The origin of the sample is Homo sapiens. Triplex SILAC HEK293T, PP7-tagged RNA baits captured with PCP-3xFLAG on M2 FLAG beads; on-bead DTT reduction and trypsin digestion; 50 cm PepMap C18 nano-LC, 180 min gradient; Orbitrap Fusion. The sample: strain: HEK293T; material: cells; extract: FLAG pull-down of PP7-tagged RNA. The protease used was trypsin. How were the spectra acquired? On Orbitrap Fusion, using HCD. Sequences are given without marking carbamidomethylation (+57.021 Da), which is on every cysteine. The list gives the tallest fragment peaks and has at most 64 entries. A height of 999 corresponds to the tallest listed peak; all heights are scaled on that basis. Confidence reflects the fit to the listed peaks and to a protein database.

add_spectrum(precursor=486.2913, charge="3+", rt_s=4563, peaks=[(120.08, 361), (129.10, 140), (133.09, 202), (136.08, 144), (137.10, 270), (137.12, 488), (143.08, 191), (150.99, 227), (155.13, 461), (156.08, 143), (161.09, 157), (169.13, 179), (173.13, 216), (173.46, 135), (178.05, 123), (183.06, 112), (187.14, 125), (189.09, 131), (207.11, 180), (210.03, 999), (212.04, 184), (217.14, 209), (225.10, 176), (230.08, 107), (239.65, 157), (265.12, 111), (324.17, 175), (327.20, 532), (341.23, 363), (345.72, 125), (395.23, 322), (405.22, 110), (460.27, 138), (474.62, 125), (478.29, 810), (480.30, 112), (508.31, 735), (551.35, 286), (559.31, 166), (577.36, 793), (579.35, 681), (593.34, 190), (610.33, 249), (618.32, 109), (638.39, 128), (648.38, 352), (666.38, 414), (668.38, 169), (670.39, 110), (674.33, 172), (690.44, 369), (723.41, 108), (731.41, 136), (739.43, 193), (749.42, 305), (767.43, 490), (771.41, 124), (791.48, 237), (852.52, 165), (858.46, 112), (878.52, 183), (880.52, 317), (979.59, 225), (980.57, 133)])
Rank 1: DR[Label:13C(6)15N(4)]LLASTLVHSVK[Label:13C(6)15N(2)]
Certainty: 0.99
Theoretical neutral mass: 1455.8528 Da; Error: -0.5 ppm; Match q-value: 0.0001; Source protein: Bcl-2-associated transcription factor 1 (BCLAF1, Q9NYF8); Protein's organism: Homo sapiens; Measured neutral mass: 1455.852 Da
Ions assigned: y4 at 478.29; y5 at 577.36; b4 at 508.31; b5 at 579.35; b7 at 767.43; y1-18 at 137.12; y1 at 155.13; b6 at 666.38; y6 at 690.44; y3 at 341.23; b6-18 at 648.38; b3 at 395.23; b8 at 880.52; b7-18 at 749.42; a5 at 551.35; y7 at 791.48; b9 at 979.59; a7 at 739.43; b11-18^2+ at 593.34; y8 at 878.52; internal HS at 225.10; internal VHS at 324.17; a8 at 852.52; internal ST-28 at 161.09; y4^2+ at 239.65; y4-18 at 460.27; internal ST at 189.09; a6 at 638.39; y6^2+ at 345.72; b2-17 at 265.12